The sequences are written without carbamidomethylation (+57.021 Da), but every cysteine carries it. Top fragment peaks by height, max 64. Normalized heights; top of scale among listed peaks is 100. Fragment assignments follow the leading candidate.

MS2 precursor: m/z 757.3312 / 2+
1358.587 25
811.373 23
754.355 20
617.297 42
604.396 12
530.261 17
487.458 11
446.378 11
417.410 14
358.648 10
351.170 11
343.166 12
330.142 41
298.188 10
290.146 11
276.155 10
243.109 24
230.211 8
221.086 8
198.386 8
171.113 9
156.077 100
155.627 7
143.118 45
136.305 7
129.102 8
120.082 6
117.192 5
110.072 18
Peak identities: 156.08 y1 +H, 243.11 y2 +S, 330.14 y3 +S, 530.26 y5 +SL, 617.30 y6 +S, 754.36 y7 +H, 811.37 y8 +G, 171.11 b2 +GL, 343.17 b4 +GD, 1358.59 b15, 143.12 a2, 110.07 imm. H
Best candidate: GLGDSGSEGHSSLSSH
ID confidence: near certain
Mods: none | Chemical formula: C59H92N20O27 | Share of listed intensity explained: 70% | Bond coverage: 9 of 15 | Protein match: Disabled homolog 2-interacting protein (DAB2IP, Q5VWQ8) | Residues: 845-860 | Taxon: Homo sapiens | Observed mass: 1512.648 Da | Order not fixed by the main ion series: G1-L2, G3-D4, S5-E8, S12-L13

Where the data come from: Organism(s): Homo sapiens. Fragmentation technique: HCD.